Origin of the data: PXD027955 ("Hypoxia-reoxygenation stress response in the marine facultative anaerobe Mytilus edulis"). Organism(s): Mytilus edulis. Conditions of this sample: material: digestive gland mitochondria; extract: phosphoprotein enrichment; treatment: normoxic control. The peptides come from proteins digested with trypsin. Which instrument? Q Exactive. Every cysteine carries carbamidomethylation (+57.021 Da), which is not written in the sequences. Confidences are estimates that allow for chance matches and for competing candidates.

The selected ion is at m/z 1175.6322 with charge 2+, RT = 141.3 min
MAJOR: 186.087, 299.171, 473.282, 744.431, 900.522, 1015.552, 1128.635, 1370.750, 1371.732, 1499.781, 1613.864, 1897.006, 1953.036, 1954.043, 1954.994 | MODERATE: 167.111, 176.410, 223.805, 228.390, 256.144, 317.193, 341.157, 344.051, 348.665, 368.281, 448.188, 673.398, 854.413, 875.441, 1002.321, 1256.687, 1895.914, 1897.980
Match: ANIVGPWIENQLDGVASIGVAAR 0.99
Monoisotopic mass: 2349.2441 Da | Precursor error: +2.4 ppm | From protein: F-actin cross-linking protein (MEDL_7186, A0A8S3Q5J1) | Residues: 635-657 | Species: Mytilus edulis | Residues whose order the peaks leave open: A1-N2, G5-I8, G14-V15, S17-I18, G19-V20, A21-R23
Labelled peaks: {"y10": 900.522, "y19 13C": 1954.043, "y15": 1499.781, "y8": 744.431, "y5": 473.282, "y11": 1015.552, "b2": 186.087, "y19": 1953.036, "b3": 299.171, "y12": 1128.635, "y14": 1370.750, "y13": 1256.687, "y7": 673.398, "internal-GPW": 341.157, "y3": 317.193}